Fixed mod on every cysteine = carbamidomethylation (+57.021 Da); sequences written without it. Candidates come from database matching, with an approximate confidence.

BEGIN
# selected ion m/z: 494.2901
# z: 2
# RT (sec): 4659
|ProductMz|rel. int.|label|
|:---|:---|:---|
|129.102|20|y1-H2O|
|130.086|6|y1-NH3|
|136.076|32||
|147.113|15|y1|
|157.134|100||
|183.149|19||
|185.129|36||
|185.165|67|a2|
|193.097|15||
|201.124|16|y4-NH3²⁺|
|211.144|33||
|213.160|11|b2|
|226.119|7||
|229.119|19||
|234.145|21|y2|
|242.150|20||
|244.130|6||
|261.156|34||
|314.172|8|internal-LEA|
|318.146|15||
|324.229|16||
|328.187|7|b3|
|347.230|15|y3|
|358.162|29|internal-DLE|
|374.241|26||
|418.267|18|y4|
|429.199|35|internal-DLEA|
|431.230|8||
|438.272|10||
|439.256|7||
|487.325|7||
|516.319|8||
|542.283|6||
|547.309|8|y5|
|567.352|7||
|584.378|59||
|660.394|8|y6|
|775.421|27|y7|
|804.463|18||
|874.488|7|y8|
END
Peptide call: IVDLEALSK (almost certain, 99%)
PTMs: none
Elemental formula: C44H78N10O15
Theoretical neutral mass: 986.5648 Da
Error: +0.8 ppm
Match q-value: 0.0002
Protein match: L-methionine gamma-lyase (FN1419, Q8RDT4)
Taxon: Fusobacterium nucleatum
Measured neutral mass: 986.566 Da
Stretches of unproven order: none
Apparently also in the isolation window: ALGYPLLNK [z=2] - b2 185.129, b3 242.150, y2 261.156, y3 374.241, y4 487.325, y5 584.378, y7 804.463

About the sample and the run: Species of origin: Fusobacterium nucleatum subsp. nucleatum ATCC 23726. Experimental condition: strain: ATCC 23726; material: cells; genome: NZ_CP028109.1. The proteins underwent trypsin digestion. Which instrument and fragmentation? Orbitrap Fusion and HCD.